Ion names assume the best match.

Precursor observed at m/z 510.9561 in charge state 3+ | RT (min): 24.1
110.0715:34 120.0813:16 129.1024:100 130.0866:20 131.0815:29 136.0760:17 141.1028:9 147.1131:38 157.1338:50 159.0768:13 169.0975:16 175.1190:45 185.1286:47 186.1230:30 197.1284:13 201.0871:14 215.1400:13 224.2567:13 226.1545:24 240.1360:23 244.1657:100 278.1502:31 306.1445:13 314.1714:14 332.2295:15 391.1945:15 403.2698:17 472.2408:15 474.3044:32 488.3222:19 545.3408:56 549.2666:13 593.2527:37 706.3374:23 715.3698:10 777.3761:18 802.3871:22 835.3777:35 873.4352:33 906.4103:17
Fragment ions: 129.10: y1-H2O, 545.34: y5, 147.11: y1, 873.44: b9, 474.30: y4, 131.08: a2, 130.09: y1-NH3, 403.27: y3, 332.23: y2, 314.17: internal-EAI, 159.08: b2
Plausible peptides:
1. SATKVDAEAIAAAK[Carbamidomethyl]K - 0.90
Monoisotopic mass: 1529.8413 Da; Share of listed intensity explained: 33%; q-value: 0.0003; Taxon: Streptomyces peucetius; Order taken from the database: S1-A2, T3-A9

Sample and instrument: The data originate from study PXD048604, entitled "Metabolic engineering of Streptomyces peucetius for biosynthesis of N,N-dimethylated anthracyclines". The specimen is from Streptomyces peucetius subsp. caesius. The sample was digested using trypsin. Measured on Q Exactive HF (HCD).